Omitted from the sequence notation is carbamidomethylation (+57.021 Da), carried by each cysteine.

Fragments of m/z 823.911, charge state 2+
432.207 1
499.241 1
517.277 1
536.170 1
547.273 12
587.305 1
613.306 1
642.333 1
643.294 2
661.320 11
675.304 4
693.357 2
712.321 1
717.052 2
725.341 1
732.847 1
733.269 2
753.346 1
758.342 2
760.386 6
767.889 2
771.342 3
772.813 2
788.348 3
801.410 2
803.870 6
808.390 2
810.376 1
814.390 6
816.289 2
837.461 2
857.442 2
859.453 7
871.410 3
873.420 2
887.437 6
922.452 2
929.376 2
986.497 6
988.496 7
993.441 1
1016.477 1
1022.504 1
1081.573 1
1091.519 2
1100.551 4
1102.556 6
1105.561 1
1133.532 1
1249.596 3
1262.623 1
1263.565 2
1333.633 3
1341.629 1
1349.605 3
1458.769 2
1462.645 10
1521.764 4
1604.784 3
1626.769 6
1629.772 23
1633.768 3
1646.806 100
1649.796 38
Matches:
1. LAISCNEVVNPSSEK, very strong, 99%
Mods: only the fixed ones
Elemental formula: C68H115N19O26S
Calculated mass: 1645.7981 Da
Explained intensity: 52%
Backbone bonds with an ion: 7 of 14
Neutral mass: 1645.807 Da
Order taken from the database: L1-I3, S4-C5, P11-K15
Labelled peaks: p at 1646.806 | y5 at 547.273 | y6 at 661.320 | y9 at 988.496 | y8 at 859.453 | b8 at 887.437 | y10 at 1102.556 | y7 at 760.386 | b9 at 986.497 | b10 at 1100.551 | y12^2 at 675.304 | b7-NH3 at 771.342 | y12 at 1349.605 | y4-H2O at 432.207

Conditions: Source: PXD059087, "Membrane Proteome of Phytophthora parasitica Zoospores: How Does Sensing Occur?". Taxonomy: Phytophthora nicotianae. Experimental condition: material: zoospore flagella membrane fraction; time: zoospore stage; medium: V8 liquid medium, then 2% water agar for 7 days, zoospores released in water; extract: membrane-enriched (Mem-PER), SDS-PAGE gel band in-gel tryptic digest. For digestion, trypsin was used. These spectra were measured on timsTOF Pro.